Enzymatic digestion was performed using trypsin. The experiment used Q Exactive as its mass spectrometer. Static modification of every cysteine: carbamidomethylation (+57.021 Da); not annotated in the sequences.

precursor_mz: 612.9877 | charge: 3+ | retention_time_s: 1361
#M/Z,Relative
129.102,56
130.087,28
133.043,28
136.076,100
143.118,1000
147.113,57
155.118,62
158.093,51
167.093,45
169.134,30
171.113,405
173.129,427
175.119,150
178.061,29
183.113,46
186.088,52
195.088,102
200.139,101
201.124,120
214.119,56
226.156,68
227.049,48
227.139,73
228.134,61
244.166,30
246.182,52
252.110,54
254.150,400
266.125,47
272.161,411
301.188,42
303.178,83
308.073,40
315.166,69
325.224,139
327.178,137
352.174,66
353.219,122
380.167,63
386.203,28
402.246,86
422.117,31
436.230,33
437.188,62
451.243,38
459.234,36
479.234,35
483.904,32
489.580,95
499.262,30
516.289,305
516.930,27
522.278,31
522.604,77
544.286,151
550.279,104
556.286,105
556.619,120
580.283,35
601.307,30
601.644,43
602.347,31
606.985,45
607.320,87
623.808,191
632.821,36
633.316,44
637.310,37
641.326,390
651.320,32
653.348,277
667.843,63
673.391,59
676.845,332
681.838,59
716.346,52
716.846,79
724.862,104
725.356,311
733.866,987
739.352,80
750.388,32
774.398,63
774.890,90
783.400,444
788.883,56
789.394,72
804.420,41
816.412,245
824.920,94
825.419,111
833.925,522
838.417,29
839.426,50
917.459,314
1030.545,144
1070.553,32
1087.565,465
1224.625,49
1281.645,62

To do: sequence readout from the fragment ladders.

The precursor is at m/z 612.9877, its charge is 3+, and its neutral mass is 1835.941 Da.

Stepping through the y ions from the C-terminus, beginning from water plus a proton (19.018):
y1 175.119: +156.101 = R
y2 303.178: +128.059 = Q
y3 402.246: +99.068 = V
y4 516.289: +114.043 = N
y5 653.348: +137.059 = H
y6 816.412: +163.064 = Y
y7 917.459: +101.047 = T
y8 1030.545: +113.086 = L/I
y9 1087.565: +57.020 = G
y10 1224.625: +137.060 = H
y11 1281.645: +57.020 = G
MH+ minus the last y ion: 555.30 = an open gap

b ions, from the N-terminus, starting at a proton (1.007):
b2 171.113: +170.106 = maybe A + V, or G + L/I; order not shown
b3 272.161: +101.048 = T
b ion 750.388: +478.227 = an open gap

Across the two ladders, b 272.161 to the complement of y 1281.645: 284.15 = maybe Q + R; order not shown

From these steps alone: <gap 170.106>T<gap 284.15>GHGLTYHNVQR. Leu and Ile weigh the same, so both are written L.

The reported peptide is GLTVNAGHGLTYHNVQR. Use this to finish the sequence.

GL accounts for the 170.106 gap (calc. 170.106).
VNA accounts for the 284.15 gap (calc. 284.148).
Peptide mass: 1835.939 Da (calculated).

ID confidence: 99%
Peak identities:
136.076,Y immonium
143.118,a2
158.093,y1-17
167.093,int(GH-28)
171.113,b2
173.129,int(TV-28)
175.119,y1
183.113,int(TV-18)
186.088,int(NA)
195.088,int(GH)
200.139,int(VQ-28)
201.124,int(TV)
214.119,int(VN)
228.134,int(VQ)
244.166,a3
252.110,int(HN)
254.150,b3-18
266.125,int(AGH)
272.161,b3
303.178,y2
315.166,int(TVN)
327.178,y5^2
353.219,b4-18
380.167,int(NAGH)
386.203,int(TVNA)
402.246,y3
459.234,y7^2
479.234,int(HNVQ)
499.262,y4-17
516.289,y4
522.604,y14^3
544.286,y9^2
556.286,y15^3
556.619,y15^3 iso1
606.985,prec-18^3
607.320,prec-18^3 iso1
641.326,y11^2
653.348,y5
667.843,y12-18^2
676.845,y12^2
724.862,y13-18^2
725.356,y13-17^2
733.866,y13^2
750.388,b8
774.398,y14-18^2
774.890,y14-17^2
783.400,y14^2
789.394,b9-18
816.412,y6
824.920,y15-18^2
825.419,y15-18^2 iso1
833.925,y15^2
917.459,y7
1030.545,y8
1087.565,y9
1224.625,y10
1281.645,y11